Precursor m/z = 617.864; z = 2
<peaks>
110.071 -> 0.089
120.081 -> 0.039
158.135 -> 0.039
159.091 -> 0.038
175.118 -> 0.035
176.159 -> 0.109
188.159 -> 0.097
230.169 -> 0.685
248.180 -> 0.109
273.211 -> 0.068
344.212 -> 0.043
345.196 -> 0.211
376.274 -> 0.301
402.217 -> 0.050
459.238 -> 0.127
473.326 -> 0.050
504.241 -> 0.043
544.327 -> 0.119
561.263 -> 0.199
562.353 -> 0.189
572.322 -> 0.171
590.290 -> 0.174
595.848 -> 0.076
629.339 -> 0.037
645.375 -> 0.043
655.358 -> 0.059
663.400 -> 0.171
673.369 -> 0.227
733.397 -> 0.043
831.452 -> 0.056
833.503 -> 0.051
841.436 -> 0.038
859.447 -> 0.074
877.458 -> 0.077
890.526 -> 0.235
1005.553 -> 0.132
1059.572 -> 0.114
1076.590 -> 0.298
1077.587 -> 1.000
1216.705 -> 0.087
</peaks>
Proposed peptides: {"[TMT6plex]-DGGLTWK[TMT6plex]": "99%"}
Intensity explained: 49%
Bonds covered: 6 of 6
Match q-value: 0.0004
Observed mass: 1233.713 Da
Residues the ladder does not order: none
Interpreted peaks: 159.091 imm. W; 230.169 tag ion; 345.196 b1; 376.274 y1; 402.217 b2; 459.238 b3; 544.327 a4; 562.353 y2; 572.322 b4; 645.375 a5; 655.358 b5-H2O; 663.400 y3; 673.369 b5; 831.452 a6; 833.503 y5; 841.436 b6-H2O; 859.447 b6; 890.526 y6

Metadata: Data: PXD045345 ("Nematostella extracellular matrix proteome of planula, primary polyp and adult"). The sample is from Nematostella vectensis. Sample details: material: decellularized mesoglea (extracellular matrix). Digestion protease: trypsin. Data were collected on Q Exactive.